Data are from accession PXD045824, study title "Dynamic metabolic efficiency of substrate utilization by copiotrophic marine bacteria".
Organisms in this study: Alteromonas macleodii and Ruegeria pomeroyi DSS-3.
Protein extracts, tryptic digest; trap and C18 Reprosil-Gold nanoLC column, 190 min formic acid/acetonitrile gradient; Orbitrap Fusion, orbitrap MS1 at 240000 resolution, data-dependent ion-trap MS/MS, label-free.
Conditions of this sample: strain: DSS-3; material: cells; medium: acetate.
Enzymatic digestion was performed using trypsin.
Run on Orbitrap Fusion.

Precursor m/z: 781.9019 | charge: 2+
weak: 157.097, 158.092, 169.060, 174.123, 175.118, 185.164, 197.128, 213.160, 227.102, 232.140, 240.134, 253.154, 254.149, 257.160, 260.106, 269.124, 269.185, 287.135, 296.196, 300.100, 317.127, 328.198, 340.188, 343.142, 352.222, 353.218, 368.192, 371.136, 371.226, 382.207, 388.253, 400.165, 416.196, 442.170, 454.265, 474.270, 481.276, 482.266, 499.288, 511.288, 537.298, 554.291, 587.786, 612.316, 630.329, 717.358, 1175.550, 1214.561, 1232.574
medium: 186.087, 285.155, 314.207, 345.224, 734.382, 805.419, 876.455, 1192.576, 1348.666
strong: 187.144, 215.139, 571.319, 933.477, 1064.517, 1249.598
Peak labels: y1 +R (175.118) | y2 +G (232.140) | y3 +L (345.224) | y4 +E (474.270) | y5 +P (571.319) | y6 +Y (734.382) | y7 +A (805.419) | y8 +A (876.455) | y9 +G (933.477) | y10 +M (1064.517) | y11 +Q (1192.576) | y12 +G (1249.598) | y13 +V (1348.666) | b2 +TL (215.139) | b3 +V (314.207) | b4 +G (371.226) | b5 +Q (499.288) | b6 +M (630.329) | y1-NH3 (158.092) | y3-NH3 (328.198) | y5-NH3 (554.291) | y6-NH3 (717.358) | y11-NH3 (1175.550) | y11-H2O++ (587.786) | y12-NH3 (1232.574) | b2-H2O (197.128) | b3-H2O (296.196) | b4-H2O (353.218) | b5-H2O (481.276) | b6-H2O (612.316) | a2 (187.144) | internal VG (157.097) | internal LV-CO (185.164) | internal GQ (186.087) | internal LV (213.160) | internal PE (227.102) | internal QM (260.106) | internal VGQ (285.155) | internal GQM (317.127) | internal PEL (340.188) | internal VGQM (416.196)
Rank 1: TLVGQMGAAYPELGR
P(correct): 99%
Next best: n/a
Calculated mass: 1561.7923 Da
Error: -1.9 ppm
Matched intensity: 92%
Cleavages seen: 13 of 14
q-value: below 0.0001
Protein: Alanine--tRNA ligase (alaS, Q5LRU1)
Residues: 328-342
Organism: Ruegeria pomeroyi
Precursor neutral mass: 1561.789 Da
Residues the ladder does not order: T1-L2